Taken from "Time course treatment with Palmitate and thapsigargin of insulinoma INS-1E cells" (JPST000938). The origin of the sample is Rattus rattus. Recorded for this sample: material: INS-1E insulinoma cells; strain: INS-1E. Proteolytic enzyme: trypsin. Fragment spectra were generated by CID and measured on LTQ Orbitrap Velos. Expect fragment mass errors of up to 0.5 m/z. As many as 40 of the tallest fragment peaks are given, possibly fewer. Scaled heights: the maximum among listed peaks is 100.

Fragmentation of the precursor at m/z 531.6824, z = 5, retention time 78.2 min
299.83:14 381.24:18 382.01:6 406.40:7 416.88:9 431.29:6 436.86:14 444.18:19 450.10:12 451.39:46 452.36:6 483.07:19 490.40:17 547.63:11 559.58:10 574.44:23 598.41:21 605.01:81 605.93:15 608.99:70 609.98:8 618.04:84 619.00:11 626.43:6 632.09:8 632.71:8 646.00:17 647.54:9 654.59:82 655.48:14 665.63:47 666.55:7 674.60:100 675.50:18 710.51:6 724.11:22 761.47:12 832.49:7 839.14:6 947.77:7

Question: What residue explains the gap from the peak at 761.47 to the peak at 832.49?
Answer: gap=71.02; residue=alanine (A); residue mass=71.04

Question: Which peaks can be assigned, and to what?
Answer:
451.39,y(1)+
598.41,y(2)+
299.83,y(2)++
761.47,y(3)+
381.24,y(3)++
832.49,y(4)+
416.88,y(4)++
490.40,y(5)++
605.01,y(7)++
654.59,y(8)++
574.44,b(2)+
618.04,b(8)++
674.60,b(9)++
724.11,b(10)++
947.77,b(14)++
608.99,b(8)-H2O++
665.63,b(9)-H2O++
452.36,y(1)+ 13C

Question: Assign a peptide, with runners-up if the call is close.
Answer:
#1 [iTRAQ8plex]-RLEDLSESIVNDFAYM[Oxidation]K[iTRAQ8plex] [firm, 99%]

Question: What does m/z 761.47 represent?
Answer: That peak, m/z 761.47, is y(3)+: the last 3 residues (YMK), charge 1+.

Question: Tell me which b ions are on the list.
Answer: b2, b8, b9, b10 and b14.